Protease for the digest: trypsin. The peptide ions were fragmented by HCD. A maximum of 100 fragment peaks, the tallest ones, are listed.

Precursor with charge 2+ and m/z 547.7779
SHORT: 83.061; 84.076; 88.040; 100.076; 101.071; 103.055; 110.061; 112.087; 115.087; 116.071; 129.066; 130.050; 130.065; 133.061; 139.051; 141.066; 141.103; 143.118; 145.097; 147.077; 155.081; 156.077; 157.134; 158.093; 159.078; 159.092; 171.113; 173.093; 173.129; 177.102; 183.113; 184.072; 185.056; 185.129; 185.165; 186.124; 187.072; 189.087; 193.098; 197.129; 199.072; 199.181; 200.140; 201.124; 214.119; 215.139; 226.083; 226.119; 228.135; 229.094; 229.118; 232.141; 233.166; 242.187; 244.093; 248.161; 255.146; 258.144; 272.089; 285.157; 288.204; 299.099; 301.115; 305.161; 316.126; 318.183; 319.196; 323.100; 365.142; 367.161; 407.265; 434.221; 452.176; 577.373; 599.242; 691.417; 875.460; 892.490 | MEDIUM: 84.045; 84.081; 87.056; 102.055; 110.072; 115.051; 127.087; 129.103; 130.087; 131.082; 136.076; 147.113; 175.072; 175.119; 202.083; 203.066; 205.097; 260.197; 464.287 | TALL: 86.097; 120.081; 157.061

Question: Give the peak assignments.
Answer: imm K-17 at 84.081, imm L/I at 86.097, imm N at 87.056, imm D at 88.040, imm F at 120.081, y1-18 at 129.103, y1-17 at 130.087, y1 at 147.113, a2 at 175.072, b2-18 at 185.056, b2 at 203.066, y2-18 at 242.187, y2 at 260.197, b3-18 at 272.089, internal-NLG at 285.157, internal-SNN at 316.126, internal-LGF at 318.183, y3 at 407.265, y4 at 464.287, y5 at 577.373, y6 at 691.417, y8-17 at 875.460, y8 at 892.490

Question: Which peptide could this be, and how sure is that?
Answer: SDSNNLGFLK [0.99]

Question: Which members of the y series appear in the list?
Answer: y1, y2, y3, y4, y5, y6 and y8.

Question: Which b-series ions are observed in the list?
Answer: b2.

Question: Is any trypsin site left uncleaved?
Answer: None were missed.

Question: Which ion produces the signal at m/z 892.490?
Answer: m/z 892.490 = y8; the last 8 residues (SNNLGFLK), charge 1+.